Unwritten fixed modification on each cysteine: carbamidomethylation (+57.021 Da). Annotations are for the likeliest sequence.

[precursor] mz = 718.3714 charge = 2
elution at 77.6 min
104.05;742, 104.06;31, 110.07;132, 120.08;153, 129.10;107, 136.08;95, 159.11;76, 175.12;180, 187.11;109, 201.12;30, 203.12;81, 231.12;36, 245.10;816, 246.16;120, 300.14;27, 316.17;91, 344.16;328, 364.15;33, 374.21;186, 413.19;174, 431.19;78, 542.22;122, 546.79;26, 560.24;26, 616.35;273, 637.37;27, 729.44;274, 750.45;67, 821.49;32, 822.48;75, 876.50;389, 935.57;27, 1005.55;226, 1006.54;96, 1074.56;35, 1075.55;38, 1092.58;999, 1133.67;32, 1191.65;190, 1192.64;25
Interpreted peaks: 104.05 is Imm-M, 120.08 is Imm-F, 159.11 is internal-VS-28, 175.12 is y1, 187.11 is internal-VS, 203.12 is internal-MV-28, 231.12 is internal-MV, 245.10 is b2, 246.16 is y2, 316.17 is a3, 344.16 is b3, 364.15 is internal-SEF, 374.21 is y3, 413.19 is b4-18, 431.19 is b4, 542.22 is b5-18, 546.79 is y8^2, 560.24 is b5, 616.35 is y4, 729.44 is y5, 876.50 is y6, 1005.55 is y7, 1074.56 is y8-18, 1075.55 is y8-17, 1092.58 is y8, 1191.65 is y9
Peptide: (ac)-AMVSEFLK(gg)QAR
Match probability: 0.99
Could also be: none
PTMs: acetylation on the N-terminus and a diglycine remnant of ubiquitin on K8
Theoretical neutral mass: 1434.7289 Da
Explained intensity: 88%
Backbone bonds with an ion: 9 of 10
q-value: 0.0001
Taxon: Mus musculus
Neutral mass: 1434.728 Da

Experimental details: Organism(s): Mus musculus. For digestion, trypsin was used. Fragmentation: HCD; instrument: Q Exactive.